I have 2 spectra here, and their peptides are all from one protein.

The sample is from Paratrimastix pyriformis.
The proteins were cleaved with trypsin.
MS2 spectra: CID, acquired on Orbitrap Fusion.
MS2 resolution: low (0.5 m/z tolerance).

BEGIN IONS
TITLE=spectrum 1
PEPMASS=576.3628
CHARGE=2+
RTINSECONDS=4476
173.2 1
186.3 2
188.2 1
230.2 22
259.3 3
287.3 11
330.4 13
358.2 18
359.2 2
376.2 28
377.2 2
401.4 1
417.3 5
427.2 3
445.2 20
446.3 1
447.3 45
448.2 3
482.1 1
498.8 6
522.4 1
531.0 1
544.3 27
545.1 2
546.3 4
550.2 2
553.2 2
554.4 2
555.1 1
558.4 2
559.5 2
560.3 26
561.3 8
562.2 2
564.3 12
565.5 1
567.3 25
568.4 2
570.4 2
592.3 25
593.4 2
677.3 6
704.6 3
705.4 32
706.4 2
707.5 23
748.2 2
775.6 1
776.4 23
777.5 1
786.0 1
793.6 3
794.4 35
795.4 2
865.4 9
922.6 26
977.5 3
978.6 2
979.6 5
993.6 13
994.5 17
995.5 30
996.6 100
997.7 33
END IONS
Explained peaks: 376.2: y(1) +K(tmt); 447.3: y(2) +A; 560.3: y(3) +I; 707.5: y(4) +F; 794.4: y(5) +S; 865.4: y(6) +A; 287.3: b(1) +(tmt)-G; 358.2: b(2) +A; 445.2: b(3) +S; 592.3: b(4) +F; 705.4: b(5) +I; 776.4: b(6) +A; 427.2: b(3)-H2O; 259.3: a(1); 417.3: a(3); 564.3: a(4); 677.3: a(5); 567.3: p-H2O(2+); 377.2: y(1)+i; 446.3: b(3)+i; 448.2: y(2)+i; 561.3: y(3)+i; 593.4: b(4)+i; 706.4: b(5)+i; 795.4: y(5)+i
Call: (tmt)-GASFIAK(tmt)
Match confidence: very high, 99%

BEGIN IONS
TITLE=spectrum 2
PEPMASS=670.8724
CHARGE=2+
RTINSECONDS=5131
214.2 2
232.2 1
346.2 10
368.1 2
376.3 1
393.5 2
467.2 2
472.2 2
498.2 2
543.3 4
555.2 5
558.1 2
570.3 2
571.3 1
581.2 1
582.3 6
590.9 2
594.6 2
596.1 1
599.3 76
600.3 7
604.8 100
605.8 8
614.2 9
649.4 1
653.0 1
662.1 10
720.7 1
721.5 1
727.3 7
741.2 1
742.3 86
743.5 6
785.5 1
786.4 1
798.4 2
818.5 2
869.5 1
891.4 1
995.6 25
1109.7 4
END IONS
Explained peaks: 346.2: y(3) +NVN; 599.3: y(6) +PGV; 727.3: y(7) +Q; 798.4: y(8) +A; 472.2: b(2) +(tmt)-EL; 543.3: b(3) +A; 614.2: b(4) +A; 742.3: b(5) +Q; 995.6: b(8) +PGV; 1109.7: b(9) +N; 582.3: y(6)-NH3; 662.1: p-H2O(2+); 600.3: y(6)+i; 743.5: b(5)+i
Call: (tmt)-ELAAQPGVNVN
Match confidence: very high, 99%

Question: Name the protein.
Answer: Ankyrin repeat protein (PAPYR_10338, A0ABQ8U654).